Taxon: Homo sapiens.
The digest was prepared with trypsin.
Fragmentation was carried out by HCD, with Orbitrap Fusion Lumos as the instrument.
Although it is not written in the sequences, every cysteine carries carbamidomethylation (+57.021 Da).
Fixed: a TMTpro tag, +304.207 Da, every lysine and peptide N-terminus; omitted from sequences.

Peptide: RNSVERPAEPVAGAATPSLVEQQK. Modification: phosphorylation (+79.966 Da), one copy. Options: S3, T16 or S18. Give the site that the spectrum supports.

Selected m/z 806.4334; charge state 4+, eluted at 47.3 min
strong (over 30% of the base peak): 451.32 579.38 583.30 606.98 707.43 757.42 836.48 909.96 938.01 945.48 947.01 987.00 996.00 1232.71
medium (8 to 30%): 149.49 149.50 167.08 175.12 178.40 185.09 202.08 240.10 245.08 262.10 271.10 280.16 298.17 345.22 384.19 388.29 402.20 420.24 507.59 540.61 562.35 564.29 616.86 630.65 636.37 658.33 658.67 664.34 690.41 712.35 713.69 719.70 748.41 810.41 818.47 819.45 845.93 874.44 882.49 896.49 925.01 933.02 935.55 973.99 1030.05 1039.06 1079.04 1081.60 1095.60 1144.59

site: S3 | peptide: RNS(ph)VERPAEPVAGAATPSLVEQQK. The fragment evidence, b_13+++ at 583.30, b_14+++ at 606.98 and b_15++ at 945.48, agrees with S3 but not with T16. b_13+++ at 583.30, b_14+++ at 606.98 and b_15++ at 945.48: consistent with S3, not with S18.

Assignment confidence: 0.99
What each peak is:
| m/z | ion |
|---|---|
| 451.32 | y_1 |
| 987.00 | b_16-H2O++ |
| 836.48 | y_4 |
| 579.38 | y_2 |
| 583.30 | b_13+++ |
| 945.48 | b_15++ |
| 606.98 | b_14+++ |
| 909.96 | b_14++ |
| 1232.71 | y_8 |
| 996.00 | b_16++ |
| 707.43 | y_3 |
| 947.01 | b_16-H3PO4++ |
| 935.55 | y_5 |
| 630.65 | b_15+++ |
| 874.44 | b_13++ |
| 664.34 | b_16+++ |
| 1079.04 | b_18-H2O++ |
| 690.41 | y_3-NH3 |
| 712.35 | b_9++ |
| 564.29 | b_12+++ |
| 562.35 | y_2-NH3 |
| 616.86 | y_8++ |
| 810.41 | b_11++ |
| 280.16 | int PSL-H2O |
| 507.59 | b_10+++ |
| 845.93 | b_12++ |
| 185.09 | int PS |
| 298.17 | int PSL |
| 1095.60 | b_19-H3PO4++ |
| 819.45 | y_4-NH3 |
| 896.49 | b_15-H3PO4++ |
| 540.61 | b_11+++ |
| 167.08 | int PS-H2O |
| 818.47 | y_4-H2O |
| 1144.59 | b_19++ |
| 1039.06 | b_18-H3PO4++ |